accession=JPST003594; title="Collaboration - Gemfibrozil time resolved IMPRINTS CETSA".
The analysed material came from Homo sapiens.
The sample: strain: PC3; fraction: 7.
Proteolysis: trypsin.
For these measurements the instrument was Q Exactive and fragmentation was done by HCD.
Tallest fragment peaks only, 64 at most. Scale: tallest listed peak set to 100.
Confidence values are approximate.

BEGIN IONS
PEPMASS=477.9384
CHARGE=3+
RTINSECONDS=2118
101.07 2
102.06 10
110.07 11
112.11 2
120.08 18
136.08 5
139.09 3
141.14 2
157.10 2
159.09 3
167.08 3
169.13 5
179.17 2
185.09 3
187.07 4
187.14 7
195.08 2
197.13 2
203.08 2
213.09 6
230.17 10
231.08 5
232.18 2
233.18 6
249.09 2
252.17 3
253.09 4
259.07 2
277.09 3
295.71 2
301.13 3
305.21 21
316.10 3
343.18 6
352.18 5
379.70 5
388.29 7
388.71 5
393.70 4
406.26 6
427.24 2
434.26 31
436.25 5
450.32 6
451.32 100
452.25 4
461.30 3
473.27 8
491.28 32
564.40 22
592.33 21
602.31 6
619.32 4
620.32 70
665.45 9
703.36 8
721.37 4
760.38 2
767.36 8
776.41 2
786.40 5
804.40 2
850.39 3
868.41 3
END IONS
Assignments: 451.32 y1; 564.40 y2; 665.45 y3; 434.26 b1; 491.28 b2; 620.32 b3; 767.36 b4; 868.41 b5; 473.27 b2-H2O; 602.31 b3-H2O; 703.36 b4-CH4SO; 804.40 b5-CH4SO; 850.39 b5-H2O; 406.26 a1; 592.33 a3; 187.07 internal GE; 231.08 internal M[Oxidation]T-H2O; 249.09 internal M[Oxidation]T; 259.07 internal EM[Oxidation]-H2O; 277.09 internal EM[Oxidation]; 102.06 immonium E; 305.21 intact tag
Peptide candidates:
  [TMTpro]-EGEM[Oxidation]TLK[TMTpro]	very high
Mass error: -0.2 ppm
Matched intensity: 67%
Backbone bonds with an ion: 6 of 6
From protein: Proteasome subunit alpha type-4 (PSMA4, P25789)
Neutral mass: 1430.793 Da